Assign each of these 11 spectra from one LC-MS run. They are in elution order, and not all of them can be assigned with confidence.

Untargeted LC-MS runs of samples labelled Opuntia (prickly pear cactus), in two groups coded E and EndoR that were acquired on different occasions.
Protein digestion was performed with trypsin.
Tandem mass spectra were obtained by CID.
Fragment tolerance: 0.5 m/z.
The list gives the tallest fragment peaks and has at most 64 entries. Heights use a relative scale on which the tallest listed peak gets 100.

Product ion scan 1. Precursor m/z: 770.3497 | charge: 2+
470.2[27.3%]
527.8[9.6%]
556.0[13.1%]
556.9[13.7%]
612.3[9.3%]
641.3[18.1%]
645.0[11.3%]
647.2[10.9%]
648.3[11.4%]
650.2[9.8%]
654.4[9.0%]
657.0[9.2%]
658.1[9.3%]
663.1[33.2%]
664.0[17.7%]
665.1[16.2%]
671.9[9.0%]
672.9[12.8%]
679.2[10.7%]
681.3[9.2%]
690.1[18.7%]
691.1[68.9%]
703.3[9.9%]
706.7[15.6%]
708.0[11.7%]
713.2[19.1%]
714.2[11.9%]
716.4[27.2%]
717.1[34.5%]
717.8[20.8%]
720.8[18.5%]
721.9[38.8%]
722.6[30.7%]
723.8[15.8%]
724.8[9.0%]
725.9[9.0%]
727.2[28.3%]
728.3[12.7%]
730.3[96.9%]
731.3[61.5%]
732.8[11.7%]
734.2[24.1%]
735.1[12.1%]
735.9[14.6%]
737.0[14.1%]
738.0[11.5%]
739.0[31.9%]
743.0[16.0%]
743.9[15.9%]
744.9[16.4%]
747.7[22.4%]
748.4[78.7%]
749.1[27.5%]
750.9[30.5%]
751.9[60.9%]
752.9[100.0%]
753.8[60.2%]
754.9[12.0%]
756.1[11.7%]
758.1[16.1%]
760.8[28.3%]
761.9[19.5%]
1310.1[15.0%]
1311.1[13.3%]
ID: TKPDEAAGNTSSTGGF
Match probability: 60%
Fragment ions:
713.2  b7

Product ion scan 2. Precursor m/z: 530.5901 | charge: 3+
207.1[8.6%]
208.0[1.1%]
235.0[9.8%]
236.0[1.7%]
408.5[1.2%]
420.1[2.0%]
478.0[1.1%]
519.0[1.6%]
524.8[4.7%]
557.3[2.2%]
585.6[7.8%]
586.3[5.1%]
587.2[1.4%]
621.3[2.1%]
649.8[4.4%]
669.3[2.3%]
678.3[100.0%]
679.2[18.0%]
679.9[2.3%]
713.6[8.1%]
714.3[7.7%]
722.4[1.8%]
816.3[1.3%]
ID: YAGGAGGADASESLHVK
Match probability: 90%
Matched intensity: 76%
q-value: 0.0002
Fragment ions:
207.1  a2
235.0  b2
524.8  p-H2O^3
557.3  y11^2
585.6  y12^2
621.3  y13^2
649.8  y14^2
669.3  y15-H2O^2
678.3  y15^2
713.6  b16-H2O^2 or y16^2

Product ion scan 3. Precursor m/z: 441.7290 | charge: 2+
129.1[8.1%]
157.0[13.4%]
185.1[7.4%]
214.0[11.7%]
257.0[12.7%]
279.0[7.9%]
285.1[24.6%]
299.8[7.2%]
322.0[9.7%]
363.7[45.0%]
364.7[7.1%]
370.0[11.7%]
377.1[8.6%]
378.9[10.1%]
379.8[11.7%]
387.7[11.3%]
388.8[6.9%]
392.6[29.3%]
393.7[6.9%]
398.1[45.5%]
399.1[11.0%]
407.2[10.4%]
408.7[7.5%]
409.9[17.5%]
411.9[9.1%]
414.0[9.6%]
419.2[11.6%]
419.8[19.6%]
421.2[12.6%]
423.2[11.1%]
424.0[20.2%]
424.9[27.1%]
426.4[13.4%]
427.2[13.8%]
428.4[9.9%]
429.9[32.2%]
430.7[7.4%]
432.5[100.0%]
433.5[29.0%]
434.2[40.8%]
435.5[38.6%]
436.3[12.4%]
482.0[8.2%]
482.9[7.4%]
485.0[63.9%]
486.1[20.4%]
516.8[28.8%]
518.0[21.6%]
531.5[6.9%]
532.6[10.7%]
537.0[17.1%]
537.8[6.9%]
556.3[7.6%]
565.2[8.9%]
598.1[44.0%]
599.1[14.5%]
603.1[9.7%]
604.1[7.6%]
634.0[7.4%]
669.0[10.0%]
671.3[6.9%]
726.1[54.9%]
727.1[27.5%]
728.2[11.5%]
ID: GVGALYM[Oxidation]R
Match probability: 99%
Matched intensity: 44%
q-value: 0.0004
Fragment ions:
129.1  a2
157.0  b2
214.0  b3
285.1  b4
299.8  y4^2
322.0  y2
363.7  y6^2
398.1  b5
399.1  b5 13C
432.5  p-H2O^2
485.0  y3
486.1  y3 13C
598.1  y4
599.1  y4 13C
669.0  y5
726.1  y6
727.1  y6 13C

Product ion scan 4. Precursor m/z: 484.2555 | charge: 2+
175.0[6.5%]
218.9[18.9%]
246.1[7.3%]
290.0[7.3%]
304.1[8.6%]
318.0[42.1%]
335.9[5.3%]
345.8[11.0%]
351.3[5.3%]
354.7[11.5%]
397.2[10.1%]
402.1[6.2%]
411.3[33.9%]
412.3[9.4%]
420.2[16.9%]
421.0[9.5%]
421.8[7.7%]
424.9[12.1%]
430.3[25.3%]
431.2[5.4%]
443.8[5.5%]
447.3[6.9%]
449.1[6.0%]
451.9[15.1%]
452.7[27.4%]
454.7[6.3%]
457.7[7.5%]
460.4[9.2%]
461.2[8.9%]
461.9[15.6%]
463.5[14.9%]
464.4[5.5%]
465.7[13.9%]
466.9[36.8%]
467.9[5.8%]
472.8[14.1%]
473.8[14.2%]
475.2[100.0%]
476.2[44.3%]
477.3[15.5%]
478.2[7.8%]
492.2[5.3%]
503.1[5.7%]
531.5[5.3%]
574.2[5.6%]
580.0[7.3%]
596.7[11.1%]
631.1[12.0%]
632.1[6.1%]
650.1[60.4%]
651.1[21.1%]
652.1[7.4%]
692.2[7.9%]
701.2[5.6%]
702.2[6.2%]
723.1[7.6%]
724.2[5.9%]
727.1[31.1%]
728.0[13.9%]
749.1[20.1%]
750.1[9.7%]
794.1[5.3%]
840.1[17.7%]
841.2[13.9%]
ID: M[Oxidation]AVGYALAR
Match probability: 99%
Matched intensity: 35%
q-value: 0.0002
Fragment ions:
175.0  y1
218.9  b2
246.1  y2
290.0  a3
318.0  b3
430.3  y4
431.2  y4 13C
475.2  p-H2O^2
650.1  y6
651.1  y6 13C
749.1  y7
750.1  y7 13C

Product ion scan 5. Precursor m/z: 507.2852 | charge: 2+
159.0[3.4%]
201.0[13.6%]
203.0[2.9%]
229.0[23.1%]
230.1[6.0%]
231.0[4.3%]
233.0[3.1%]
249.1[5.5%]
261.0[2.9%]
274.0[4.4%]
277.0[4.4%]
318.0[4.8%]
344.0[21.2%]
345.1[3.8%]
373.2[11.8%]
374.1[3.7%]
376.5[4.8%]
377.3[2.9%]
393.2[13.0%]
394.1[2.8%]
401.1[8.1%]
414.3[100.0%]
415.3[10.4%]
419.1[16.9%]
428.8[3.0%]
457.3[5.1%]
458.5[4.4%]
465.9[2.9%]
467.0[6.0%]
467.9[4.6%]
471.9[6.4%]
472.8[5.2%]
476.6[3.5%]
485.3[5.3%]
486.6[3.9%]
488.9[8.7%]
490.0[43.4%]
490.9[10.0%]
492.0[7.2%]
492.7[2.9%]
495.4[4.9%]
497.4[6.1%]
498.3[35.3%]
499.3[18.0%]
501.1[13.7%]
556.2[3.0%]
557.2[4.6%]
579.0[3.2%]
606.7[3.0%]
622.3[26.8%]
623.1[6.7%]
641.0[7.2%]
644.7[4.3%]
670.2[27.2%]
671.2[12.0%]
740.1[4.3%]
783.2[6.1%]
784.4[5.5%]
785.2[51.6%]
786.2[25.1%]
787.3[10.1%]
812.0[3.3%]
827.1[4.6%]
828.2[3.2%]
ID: VEDPTVVVR
Match probability: 99%
Matched intensity: 37%
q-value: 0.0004
Fragment ions:
201.0  a2
229.0  b2
274.0  y2
344.0  b3
373.2  y3
374.1  y3 13C
393.2  y7^2
498.3  p-H2O^2
556.2  y5-NH3
641.0  b6
670.2  y6
671.2  y6 13C
740.1  b7
785.2  y7
786.2  y7 13C

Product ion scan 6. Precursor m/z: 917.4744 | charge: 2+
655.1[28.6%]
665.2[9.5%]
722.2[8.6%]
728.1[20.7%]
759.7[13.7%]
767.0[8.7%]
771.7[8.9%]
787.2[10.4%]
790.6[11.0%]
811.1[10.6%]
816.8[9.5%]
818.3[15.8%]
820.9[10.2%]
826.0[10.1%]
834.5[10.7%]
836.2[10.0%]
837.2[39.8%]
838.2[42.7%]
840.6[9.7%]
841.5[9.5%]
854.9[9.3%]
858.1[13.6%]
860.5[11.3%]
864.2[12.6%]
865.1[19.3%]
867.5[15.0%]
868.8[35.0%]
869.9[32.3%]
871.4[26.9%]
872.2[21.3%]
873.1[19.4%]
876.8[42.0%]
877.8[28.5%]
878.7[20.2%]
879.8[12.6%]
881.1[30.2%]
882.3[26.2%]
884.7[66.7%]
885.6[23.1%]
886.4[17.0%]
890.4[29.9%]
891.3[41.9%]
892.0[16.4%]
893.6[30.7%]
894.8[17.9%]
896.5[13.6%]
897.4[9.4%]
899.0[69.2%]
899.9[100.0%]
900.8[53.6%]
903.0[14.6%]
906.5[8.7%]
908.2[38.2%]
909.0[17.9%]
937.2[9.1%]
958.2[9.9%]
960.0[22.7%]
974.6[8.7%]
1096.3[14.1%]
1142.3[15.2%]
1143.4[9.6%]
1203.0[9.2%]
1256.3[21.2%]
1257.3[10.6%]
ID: IM[Oxidation]AFVGGPSTEGPGAIVSK
Match probability: 90%
Matched intensity: 9%
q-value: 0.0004
Fragment ions:
728.1  y8
908.2  p-H2O^2
958.2  y10
1142.3  y12
1143.4  y12 13C
1256.3  y14
1257.3  y14 13C

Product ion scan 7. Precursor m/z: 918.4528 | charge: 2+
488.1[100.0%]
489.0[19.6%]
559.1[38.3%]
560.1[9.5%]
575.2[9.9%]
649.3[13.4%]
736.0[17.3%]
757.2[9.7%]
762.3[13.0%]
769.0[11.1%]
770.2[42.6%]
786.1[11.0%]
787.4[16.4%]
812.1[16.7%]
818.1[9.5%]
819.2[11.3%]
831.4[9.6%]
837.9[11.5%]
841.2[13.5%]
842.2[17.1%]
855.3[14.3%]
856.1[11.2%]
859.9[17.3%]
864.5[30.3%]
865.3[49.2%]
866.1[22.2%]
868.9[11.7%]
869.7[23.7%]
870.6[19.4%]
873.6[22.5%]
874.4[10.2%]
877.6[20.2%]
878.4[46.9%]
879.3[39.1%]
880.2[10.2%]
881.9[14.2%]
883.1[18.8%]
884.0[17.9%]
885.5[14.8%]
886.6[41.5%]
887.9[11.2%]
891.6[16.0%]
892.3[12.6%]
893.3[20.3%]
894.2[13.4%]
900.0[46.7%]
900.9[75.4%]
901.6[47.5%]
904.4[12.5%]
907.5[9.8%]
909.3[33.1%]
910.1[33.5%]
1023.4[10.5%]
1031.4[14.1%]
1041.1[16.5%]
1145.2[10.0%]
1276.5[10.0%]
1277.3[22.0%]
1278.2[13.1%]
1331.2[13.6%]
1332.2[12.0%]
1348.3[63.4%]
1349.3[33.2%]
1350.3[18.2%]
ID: VNVLFM[Oxidation]QSDGGLAPESR
Match probability: 90%
Matched intensity: 31%
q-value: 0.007
Fragment ions:
488.1  y4
489.0  y4 13C
559.1  y5
560.1  y5 13C
762.3  y14^2
786.1  y8
868.9  y16^2
901.6  y9
909.3  p-H2O^2
910.1  p-NH3^2
1277.3  b12
1278.2  b12 13C
1348.3  b13
1349.3  b13 13C

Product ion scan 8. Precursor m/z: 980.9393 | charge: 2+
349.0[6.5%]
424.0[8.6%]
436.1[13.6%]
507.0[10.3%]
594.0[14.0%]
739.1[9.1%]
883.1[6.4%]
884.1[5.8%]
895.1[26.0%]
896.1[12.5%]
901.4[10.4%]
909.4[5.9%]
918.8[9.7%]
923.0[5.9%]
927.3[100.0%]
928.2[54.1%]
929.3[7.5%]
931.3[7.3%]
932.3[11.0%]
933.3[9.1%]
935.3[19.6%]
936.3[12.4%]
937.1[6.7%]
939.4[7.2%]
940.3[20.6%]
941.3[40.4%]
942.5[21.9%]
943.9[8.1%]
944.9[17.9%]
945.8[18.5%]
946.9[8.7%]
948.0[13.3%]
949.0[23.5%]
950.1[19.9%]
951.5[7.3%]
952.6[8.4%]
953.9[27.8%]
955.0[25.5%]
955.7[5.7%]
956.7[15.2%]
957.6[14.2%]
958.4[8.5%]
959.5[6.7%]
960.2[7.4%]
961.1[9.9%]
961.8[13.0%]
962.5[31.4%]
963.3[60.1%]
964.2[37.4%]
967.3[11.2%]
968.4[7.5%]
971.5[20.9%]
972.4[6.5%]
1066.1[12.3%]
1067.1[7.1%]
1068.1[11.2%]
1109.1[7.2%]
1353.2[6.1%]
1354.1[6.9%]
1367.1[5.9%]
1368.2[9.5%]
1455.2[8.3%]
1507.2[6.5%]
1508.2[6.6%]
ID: [Gln->pyro-Glu]-QAAAVLADEDVDDASASSSR
Match probability: 90%
Matched intensity: 14%
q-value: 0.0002
Fragment ions:
349.0  y3
424.0  b5
436.1  y4
507.0  y5
594.0  y6
895.1  y9
896.1  y9 13C
939.4  a10
967.3  b10
968.4  b10 13C
1066.1  b11
1067.1  b11 13C

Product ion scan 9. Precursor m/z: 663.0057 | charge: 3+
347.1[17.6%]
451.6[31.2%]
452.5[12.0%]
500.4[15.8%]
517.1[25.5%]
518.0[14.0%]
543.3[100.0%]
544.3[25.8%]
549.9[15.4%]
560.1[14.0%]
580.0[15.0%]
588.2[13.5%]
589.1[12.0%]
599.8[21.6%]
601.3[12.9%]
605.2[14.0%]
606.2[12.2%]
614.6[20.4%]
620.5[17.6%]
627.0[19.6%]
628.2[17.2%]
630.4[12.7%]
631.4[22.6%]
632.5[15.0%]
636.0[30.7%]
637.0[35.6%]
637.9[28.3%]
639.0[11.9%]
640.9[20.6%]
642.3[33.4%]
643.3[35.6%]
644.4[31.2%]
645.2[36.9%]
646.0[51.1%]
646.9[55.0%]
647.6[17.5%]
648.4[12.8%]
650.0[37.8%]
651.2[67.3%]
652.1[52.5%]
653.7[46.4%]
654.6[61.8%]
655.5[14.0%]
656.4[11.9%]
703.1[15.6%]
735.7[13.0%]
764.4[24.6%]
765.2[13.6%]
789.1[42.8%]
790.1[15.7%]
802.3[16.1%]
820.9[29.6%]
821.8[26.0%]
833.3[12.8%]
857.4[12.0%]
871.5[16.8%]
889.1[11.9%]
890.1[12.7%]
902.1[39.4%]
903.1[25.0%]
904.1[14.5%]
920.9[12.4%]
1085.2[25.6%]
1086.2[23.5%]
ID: LM[Oxidation]GADGVELPVWWGIAEK
Match probability: 90%
Matched intensity: 31%
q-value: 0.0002
Fragment ions:
347.1  y3
451.6  b9^2
517.1  y5
543.3  y9^2
599.8  y10^2
643.3  b12^2
703.1  y6
735.7  b13^2
764.4  b14^2
789.1  b8
790.1  b8 13C
820.9  b15^2
889.1  y7
902.1  b9
903.1  b9 13C
920.9  b17^2
1085.2  y9

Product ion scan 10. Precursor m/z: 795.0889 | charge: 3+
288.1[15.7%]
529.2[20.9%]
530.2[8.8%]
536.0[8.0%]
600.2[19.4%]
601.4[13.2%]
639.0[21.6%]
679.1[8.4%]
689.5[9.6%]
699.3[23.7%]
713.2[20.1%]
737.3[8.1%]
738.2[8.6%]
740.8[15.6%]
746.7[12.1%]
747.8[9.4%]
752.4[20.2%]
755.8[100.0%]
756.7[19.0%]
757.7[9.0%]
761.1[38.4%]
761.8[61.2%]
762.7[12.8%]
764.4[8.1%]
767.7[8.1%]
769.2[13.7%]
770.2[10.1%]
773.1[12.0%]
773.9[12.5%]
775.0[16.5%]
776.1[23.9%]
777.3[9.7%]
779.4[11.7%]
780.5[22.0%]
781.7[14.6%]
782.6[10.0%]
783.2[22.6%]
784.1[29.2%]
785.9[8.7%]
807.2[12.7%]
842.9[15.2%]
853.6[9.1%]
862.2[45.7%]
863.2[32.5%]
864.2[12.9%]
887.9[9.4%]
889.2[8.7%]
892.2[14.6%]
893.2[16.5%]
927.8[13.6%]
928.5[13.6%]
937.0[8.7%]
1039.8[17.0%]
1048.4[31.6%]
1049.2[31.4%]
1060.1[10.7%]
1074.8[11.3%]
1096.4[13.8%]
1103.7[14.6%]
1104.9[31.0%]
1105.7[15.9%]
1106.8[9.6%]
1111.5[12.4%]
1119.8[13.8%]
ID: TYTQIAEETGLTNVYVAQLLR
Match probability: 90%
Matched intensity: 32%
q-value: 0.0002
Fragment ions:
288.1  y2
529.2  y4
530.2  y4 13C
600.2  y5
699.3  y6
761.8  b14^2
807.2  b7
842.9  b15^2
853.6  y15^2
862.2  y7
863.2  y7 13C
892.2  b16^2
927.8  b17^2
1048.4  b19^2
1060.1  y19^2
1104.9  b20^2

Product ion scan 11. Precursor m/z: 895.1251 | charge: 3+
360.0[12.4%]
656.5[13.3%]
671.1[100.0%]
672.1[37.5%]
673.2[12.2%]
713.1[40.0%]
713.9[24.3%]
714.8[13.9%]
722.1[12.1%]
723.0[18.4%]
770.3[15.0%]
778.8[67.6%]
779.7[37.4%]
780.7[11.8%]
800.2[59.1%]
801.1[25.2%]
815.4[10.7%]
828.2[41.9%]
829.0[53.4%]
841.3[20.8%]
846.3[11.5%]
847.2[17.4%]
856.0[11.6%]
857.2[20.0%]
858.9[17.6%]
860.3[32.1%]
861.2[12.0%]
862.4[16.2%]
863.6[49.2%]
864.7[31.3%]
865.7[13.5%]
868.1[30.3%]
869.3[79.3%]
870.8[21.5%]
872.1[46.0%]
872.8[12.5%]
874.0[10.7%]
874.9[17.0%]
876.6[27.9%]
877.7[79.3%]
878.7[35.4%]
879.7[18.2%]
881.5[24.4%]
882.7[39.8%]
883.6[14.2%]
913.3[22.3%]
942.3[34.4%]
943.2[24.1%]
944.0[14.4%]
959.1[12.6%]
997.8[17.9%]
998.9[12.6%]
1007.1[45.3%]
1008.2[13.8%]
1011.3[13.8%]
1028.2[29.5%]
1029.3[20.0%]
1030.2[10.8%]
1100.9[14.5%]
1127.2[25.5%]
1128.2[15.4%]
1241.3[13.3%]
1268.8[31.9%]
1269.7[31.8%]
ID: AM[Oxidation]SAYGYEIVQTLIVDIEPDVNVK
Match probability: 90%
Matched intensity: 40%
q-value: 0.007
Fragment ions:
360.0  y3
656.5  b12-H2O^2
671.1  y6
672.1  y6 13C
713.1  b13-H2O^2
722.1  b13^2
778.8  b14^2
800.2  y7
801.1  y7 13C
828.2  b15^2
841.3  y15^2
913.3  y8
942.3  b17^2
997.8  b18-H2O^2
1007.1  b18^2
1011.3  y9-NH3
1028.2  y9
1029.3  y9 13C
1127.2  y10
1128.2  y10 13C
1268.8  b23^2